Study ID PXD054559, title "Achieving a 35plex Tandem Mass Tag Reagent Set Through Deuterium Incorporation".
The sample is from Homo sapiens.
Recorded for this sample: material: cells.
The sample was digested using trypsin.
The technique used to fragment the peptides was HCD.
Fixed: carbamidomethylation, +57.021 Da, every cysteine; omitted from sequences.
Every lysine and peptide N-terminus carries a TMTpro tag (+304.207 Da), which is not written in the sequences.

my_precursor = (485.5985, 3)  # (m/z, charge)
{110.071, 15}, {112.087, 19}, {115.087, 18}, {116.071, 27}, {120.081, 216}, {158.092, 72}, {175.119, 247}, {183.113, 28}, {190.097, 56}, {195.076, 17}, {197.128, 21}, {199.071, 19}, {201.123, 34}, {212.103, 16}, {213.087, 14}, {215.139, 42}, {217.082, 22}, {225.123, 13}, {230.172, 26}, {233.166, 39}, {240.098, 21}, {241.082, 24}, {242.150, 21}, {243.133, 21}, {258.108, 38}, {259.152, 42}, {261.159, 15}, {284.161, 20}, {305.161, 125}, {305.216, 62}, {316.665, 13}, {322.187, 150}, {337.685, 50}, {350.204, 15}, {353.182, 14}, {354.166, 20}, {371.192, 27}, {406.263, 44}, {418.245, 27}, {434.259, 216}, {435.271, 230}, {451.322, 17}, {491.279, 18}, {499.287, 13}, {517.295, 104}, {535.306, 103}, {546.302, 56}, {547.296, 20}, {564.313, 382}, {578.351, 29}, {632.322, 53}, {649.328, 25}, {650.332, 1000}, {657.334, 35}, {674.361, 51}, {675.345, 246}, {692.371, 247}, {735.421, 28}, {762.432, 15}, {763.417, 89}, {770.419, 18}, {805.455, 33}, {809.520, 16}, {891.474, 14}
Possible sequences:
1. ETDLQELFR, 0.99
Formula: C58[13C]7H104N14[15N]2O21; Calculated monoisotopic mass: 1453.7737 Da; Mass error: -0.1 ppm; Protein match: Eukaryotic translation initiation factor 3 subunit G (EIF3G, O75821); Species: Homo sapiens
Peak annotations: 175.119 [y1], 322.187 [y2], 435.271 [y3], 564.313 [y4], 692.371 [y5], 805.455 [y6], 434.259 [b1], 535.306 [b2], 650.332 [b3], 763.417 [b4], 891.474 [b5], 158.092 [y1-NH3], 305.161 [y2-NH3], 418.245 [y3-NH3], 546.302 [y4-H2O], 674.361 [y5-H2O], 675.345 [y5-NH3], 337.685 [y5-H2O++], 517.295 [b2-H2O], 632.322 [b3-H2O], 406.263 [a1], 735.421 [a4], 199.071 [internal-TD-H2O], 215.139 [internal-EL-CO], 217.082 [internal-TD], 225.123 [internal-EL-H2O], 233.166 [internal-LF-CO], 240.098 [internal-QE-H2O], 242.150 [internal-LQ], 243.133 [internal-EL], 258.108 [internal-QE], 261.159 [internal-LF], 353.182 [internal-LQE-H2O], 371.192 [internal-LQE], 112.087 [immonium R-NH3], 120.081 [immonium F], 305.216 [tag ion]